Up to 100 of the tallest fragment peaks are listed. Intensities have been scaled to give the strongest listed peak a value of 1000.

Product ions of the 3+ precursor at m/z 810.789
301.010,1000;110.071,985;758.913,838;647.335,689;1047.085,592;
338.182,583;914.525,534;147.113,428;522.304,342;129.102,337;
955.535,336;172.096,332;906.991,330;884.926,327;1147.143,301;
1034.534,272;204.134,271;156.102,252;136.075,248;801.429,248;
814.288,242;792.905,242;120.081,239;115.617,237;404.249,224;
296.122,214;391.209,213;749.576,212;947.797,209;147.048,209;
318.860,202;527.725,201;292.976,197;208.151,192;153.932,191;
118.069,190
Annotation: 147.11 y1 | 204.13 y2 | 404.25 y4 | 914.53 y9 | 1047.09 y20^2 | 1147.14 y21^2 | 338.18 b2 | 522.30 b4 | 758.91 b13^2 | 906.99 b16^2 | 129.10 y1-H2O | 391.21 b3-H2O | 110.07 immonium H | 120.08 immonium F
Rank 1: HK(lac)ALPTLGFTHLQPAQLTTVGK
Assignment confidence: tentative
Measured neutral mass: 2429.345 Da

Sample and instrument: The sample under study is from Frankliniella sp. BIOUG14947-G11. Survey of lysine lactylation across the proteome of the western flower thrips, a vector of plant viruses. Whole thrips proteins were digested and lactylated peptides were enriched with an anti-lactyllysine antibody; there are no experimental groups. The sample: material: whole insect; extract: anti-lactyllysine immunoaffinity enrichment. Protein cleavage by trypsin. Setup: Q Exactive HF, HCD.